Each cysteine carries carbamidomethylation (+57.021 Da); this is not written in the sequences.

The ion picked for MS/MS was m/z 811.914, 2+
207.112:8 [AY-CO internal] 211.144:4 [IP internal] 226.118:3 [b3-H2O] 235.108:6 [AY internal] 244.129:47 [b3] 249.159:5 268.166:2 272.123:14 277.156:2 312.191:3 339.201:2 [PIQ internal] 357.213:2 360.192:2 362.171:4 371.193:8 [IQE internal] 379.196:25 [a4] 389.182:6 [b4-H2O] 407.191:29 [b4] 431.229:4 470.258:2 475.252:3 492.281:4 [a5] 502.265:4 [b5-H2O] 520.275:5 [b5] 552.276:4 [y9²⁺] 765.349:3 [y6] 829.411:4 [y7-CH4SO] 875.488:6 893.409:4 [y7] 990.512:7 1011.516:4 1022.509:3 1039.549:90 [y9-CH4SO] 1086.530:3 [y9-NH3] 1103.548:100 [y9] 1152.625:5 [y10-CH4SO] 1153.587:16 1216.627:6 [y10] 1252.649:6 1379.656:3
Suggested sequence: TAAYIPIQEM(+15.99)SINR, probability 90%
PTMs: oxidation on M10
Formula: C70H115N19O23S
Calculated mass: 1621.8134 Da
Matched intensity: 81%
Bond coverage: 5 of 13
Source protein: 30S ribosomal protein S1 (L3556_02455, A0ABT6EVL5)
Location: 54-67
Order not fixed by the main ion series: T1-A3, P6-I7, E9-R14

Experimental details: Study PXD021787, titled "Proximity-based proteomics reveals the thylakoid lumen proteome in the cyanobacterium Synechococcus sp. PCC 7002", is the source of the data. Species listed for the study: Synechococcus sp. and Picosynechococcus sp. PCC 7002. APEX2 proximity labelling was used to map the thylakoid lumen proteome of the cyanobacterium Synechococcus sp. PCC 7002. Biotinylated proteins from cells expressing lumen-targeted PsbU-APEX2 were compared with those from cells expressing cytoplasmic GFP-APEX2 (two independent samples each) by label-free proteomics. Sample conditions: strain: PCC 7002; material: cells; medium: A+ medium, 37 °C, continuous light; treatment: biotin-phenol 2.5 mM 30 min then H2O2 10 mM 1 min (APEX2 labelling); extract: streptavidin enrichment of biotinylated proteins, on-bead trypsin digest. Proteins were proteolysed with trypsin. Measurements were performed with Q Exactive HF-X as the instrument. The software merged each recognised isotope cluster into one peak at charge 1.